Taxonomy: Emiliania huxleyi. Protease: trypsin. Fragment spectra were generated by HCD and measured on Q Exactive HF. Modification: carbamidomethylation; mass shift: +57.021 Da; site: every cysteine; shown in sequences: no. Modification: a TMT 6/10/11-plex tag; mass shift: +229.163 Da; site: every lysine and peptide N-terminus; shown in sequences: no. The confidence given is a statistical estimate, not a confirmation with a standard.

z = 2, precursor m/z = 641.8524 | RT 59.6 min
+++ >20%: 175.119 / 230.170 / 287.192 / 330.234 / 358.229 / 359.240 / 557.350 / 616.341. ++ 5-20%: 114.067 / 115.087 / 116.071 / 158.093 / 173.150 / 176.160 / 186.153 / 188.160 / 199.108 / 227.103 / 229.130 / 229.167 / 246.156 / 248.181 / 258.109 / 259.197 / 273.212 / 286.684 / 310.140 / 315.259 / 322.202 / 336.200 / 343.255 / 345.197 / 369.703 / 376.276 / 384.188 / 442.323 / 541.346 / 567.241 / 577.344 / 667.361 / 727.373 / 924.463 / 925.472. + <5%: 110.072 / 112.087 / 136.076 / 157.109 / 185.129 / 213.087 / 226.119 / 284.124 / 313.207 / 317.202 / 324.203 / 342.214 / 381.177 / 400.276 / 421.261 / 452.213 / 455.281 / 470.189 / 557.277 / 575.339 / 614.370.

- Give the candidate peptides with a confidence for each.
  GAPPDAADLAR (99%)

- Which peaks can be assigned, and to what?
  175.119 [y1], 246.156 [y2], 359.240 [y3], 616.341 [y6], 925.472 [y9], 287.192 [b1], 358.229 [b2], 455.281 [b3], 667.361 [b5], 924.463 [b8], 157.109 [y1-H2O], 158.093 [y1-NH3], 229.130 [y2-NH3], 342.214 [y3-NH3], 259.197 [a1], 330.234 [a2], 185.129 [internal LA], 213.087 [internal PD], 258.109 [internal DAA], 284.124 [internal PDA], 310.140 [internal PPD], 381.177 [internal APPD], 452.213 [internal PPDAA], 470.189 [internal PDAAD], 567.241 [internal PPDAAD], 112.087 [imm R-NH3], 230.170 [tag ion]